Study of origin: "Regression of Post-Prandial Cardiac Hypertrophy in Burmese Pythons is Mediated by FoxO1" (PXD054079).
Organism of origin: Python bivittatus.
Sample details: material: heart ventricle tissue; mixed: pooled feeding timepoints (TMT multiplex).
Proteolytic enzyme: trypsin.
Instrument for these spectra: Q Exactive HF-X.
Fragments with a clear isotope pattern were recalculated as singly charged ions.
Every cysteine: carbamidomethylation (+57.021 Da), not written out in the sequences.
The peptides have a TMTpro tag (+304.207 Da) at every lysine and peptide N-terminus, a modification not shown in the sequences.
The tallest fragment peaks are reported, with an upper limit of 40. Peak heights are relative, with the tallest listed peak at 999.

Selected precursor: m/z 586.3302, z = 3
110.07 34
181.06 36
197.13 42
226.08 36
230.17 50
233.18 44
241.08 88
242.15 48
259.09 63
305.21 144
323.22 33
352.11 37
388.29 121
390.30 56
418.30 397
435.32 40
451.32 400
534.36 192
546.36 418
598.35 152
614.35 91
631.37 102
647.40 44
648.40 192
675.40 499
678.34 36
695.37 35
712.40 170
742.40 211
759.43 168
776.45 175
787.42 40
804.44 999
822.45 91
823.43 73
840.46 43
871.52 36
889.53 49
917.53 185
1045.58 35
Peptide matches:
* LQEEIQNM[Oxidation]K: confident
Modified residues: oxidation on M8; Theoretical neutral mass: 1755.9686 Da; Error: +0.1 ppm; Share of listed intensity explained: 80%; Taxon: Python bivittatus; Order not fixed by the main ion series: none
Matched peaks:
  451.32 y1
  598.35 y2
  712.40 y3
  840.46 y4
  418.30 b1
  546.36 b2
  675.40 b3
  804.44 b4
  917.53 b5
  1045.58 b6
  534.36 y2-CH4SO
  648.40 y3-CH4SO
  695.37 y3-NH3
  822.45 y4-H2O
  823.43 y4-NH3
  787.42 b4-NH3
  390.30 a1
  647.40 a3
  776.45 a4
  889.53 a5
  241.08 int EE-H2O
  242.15 int IQ
  259.09 int EE
  305.21 cleaved tag